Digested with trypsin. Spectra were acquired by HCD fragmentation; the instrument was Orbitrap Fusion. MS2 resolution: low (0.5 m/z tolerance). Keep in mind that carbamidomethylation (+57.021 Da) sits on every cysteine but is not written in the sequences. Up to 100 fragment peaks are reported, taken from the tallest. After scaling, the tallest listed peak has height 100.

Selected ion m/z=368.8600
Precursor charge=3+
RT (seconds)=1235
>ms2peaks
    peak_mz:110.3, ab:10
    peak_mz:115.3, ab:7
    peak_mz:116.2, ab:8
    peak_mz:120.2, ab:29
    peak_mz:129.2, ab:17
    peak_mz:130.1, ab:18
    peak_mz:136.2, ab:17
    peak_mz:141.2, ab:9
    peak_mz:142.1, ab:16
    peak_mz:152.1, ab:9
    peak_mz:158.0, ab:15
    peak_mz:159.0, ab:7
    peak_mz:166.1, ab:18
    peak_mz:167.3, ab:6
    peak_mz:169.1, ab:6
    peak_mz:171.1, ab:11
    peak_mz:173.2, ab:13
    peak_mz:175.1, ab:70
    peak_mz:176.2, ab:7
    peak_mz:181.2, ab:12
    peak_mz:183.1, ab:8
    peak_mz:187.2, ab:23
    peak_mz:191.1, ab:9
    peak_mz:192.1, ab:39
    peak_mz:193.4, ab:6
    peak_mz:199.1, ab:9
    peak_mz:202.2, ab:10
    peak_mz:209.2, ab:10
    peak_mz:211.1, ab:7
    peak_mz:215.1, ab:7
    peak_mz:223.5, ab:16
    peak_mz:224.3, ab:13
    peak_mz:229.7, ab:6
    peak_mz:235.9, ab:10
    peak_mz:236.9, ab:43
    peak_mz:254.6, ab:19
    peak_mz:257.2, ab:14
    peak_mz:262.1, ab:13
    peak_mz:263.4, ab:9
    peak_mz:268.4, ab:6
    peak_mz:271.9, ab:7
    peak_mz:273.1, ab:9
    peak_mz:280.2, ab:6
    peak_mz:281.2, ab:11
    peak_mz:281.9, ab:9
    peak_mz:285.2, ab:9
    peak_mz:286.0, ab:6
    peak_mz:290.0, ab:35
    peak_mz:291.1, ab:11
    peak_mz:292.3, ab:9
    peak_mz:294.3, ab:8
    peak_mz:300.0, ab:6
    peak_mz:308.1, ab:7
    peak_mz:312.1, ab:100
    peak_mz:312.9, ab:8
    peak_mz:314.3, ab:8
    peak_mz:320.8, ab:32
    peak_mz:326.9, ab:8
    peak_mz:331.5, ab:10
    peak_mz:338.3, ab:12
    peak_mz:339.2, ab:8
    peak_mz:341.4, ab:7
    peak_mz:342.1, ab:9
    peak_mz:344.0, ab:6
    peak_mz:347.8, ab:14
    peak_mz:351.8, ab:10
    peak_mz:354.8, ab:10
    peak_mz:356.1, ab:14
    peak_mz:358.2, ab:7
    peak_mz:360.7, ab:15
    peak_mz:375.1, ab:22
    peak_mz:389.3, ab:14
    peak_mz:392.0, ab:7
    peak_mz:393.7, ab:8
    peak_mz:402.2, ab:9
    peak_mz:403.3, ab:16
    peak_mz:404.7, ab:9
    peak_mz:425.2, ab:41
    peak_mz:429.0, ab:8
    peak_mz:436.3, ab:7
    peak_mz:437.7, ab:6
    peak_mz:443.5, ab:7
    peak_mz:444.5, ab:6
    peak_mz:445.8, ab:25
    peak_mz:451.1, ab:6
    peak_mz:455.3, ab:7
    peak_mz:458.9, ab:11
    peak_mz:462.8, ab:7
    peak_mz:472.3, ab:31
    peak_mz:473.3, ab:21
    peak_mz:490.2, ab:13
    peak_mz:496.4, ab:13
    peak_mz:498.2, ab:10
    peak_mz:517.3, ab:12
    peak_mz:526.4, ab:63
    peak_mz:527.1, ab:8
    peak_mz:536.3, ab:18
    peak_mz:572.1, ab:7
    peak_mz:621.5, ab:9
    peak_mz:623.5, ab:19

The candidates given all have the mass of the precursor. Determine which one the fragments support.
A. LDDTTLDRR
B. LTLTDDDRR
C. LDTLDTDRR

B, namely LTLTDDDRR. Matched fragment ions of the b and y series: 8 for A, 11 for B and 7 for C.

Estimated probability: 99%
Fragment annotation: y1 at 175.1, y7++ at 445.8, y6++ at 389.3, y8++ at 496.4, y4++ at 281.2